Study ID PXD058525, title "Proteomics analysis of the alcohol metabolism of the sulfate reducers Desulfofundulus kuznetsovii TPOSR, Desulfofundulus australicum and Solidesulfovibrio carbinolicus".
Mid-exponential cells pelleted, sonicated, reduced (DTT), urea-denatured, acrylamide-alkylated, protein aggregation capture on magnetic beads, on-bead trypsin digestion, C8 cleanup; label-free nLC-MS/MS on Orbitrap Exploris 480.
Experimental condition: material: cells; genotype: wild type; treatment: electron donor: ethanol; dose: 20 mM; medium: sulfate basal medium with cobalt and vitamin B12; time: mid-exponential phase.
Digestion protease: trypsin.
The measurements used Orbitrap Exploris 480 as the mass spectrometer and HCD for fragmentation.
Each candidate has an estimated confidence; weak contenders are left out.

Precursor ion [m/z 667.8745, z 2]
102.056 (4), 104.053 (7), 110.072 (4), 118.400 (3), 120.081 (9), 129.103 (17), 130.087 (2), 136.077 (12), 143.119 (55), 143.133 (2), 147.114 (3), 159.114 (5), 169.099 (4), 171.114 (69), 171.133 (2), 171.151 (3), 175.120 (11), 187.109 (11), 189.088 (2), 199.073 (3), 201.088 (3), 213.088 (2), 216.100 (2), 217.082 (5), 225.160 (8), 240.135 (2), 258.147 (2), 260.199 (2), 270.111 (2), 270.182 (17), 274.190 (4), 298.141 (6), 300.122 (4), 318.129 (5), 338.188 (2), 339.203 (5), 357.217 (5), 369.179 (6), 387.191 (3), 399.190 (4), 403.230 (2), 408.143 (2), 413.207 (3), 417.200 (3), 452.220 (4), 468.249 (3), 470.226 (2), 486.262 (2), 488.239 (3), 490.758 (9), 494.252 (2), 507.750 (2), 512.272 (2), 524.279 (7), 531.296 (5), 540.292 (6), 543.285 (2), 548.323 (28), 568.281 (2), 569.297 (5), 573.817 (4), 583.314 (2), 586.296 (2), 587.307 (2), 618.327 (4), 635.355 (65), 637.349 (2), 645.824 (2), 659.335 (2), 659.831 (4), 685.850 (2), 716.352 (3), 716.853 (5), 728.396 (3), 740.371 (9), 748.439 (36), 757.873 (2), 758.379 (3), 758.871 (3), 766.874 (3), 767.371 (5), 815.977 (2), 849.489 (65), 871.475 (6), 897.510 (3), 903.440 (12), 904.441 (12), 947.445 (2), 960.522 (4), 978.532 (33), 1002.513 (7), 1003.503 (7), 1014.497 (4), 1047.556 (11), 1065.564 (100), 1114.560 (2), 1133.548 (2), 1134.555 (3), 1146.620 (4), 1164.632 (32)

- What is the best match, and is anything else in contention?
  AVVSETISPIYR - 0.99

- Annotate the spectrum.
  175.120 y1 | 338.188 y2 | 548.323 y4 | 635.355 y5 | 748.439 y6 | 849.489 y7 | 978.532 y8 | 1065.564 y9 | 1164.632 y10 | 171.114 b2 | 270.182 b3 | 357.217 b4 | 486.262 b5 | 587.307 b6 | 531.296 y4-17 | 618.327 y5-17 | 960.522 y8-18 | 1047.556 y9-18 | 524.279 y9-18^2+ | 1146.620 y10-18 | 573.817 y10-18^2+ | 339.203 b4-18 | 468.249 b5-18 | 569.297 b6-18 | 143.119 a2 | 159.114 int. VS-28 | 169.099 int. VS-18 | 187.109 int. VS | 189.088 int. SE-28 | 199.073 int. SE-18 | 217.082 int. SE | 300.122 int. SET-18 | 318.129 int. SET | 417.200 int. VSET | 102.056 imm(E) | 136.077 imm(Y)
Probably mixed in: GIEKRGDEEVGFNTMVYAEHEVR/4 at m/z 667.08, with 274.190 y2 | 403.230 y3 | 540.292 y4 | 740.371 y6 | 903.440 y7 | 1002.513 y8 | 1014.497 b9 | 1133.548 y9